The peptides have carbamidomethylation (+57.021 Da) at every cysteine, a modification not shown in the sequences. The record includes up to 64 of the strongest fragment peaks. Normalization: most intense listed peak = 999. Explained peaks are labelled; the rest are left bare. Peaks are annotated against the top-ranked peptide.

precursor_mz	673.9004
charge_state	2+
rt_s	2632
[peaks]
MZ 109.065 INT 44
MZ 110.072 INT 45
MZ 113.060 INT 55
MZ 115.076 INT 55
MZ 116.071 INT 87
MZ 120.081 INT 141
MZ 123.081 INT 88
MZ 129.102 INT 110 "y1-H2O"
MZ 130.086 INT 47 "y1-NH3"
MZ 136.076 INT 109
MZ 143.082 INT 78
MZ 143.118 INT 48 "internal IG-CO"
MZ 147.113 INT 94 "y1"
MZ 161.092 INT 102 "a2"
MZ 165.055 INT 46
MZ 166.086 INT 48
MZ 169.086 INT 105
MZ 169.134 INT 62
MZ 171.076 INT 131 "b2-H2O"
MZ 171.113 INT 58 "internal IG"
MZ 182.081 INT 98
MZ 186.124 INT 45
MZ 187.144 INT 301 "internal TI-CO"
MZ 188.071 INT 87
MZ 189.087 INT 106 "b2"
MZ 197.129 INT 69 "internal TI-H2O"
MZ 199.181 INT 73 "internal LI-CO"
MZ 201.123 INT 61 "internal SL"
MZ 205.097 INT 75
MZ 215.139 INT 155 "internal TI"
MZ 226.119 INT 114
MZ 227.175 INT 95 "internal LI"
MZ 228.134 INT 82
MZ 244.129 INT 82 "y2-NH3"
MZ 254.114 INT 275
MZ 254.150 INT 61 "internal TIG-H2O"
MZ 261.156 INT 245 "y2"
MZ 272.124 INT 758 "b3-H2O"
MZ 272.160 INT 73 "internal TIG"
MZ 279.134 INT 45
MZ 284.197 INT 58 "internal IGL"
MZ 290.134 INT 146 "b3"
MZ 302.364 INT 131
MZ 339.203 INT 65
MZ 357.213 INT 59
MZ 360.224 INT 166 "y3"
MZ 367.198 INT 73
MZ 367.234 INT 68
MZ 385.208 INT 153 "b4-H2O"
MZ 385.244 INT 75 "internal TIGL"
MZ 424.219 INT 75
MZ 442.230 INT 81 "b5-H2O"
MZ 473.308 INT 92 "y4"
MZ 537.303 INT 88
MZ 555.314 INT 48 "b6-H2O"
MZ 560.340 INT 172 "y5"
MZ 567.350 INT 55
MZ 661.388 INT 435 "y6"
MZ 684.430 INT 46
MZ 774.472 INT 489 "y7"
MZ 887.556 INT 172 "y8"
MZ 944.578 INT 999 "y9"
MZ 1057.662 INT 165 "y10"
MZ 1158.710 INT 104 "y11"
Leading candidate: STTIGLITSLVNK, 0.99
Modified residues: none
Theoretical neutral mass: 1345.7817 Da
Mass error: +3.4 ppm
Matched intensity: 71%
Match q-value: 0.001
Measured neutral mass: 1345.786 Da

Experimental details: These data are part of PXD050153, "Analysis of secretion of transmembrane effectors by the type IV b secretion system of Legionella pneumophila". The sample originates from Legionella pneumophila. Digestion was done with trypsin. Instrument used: Q Exactive. Fragmentation used: HCD.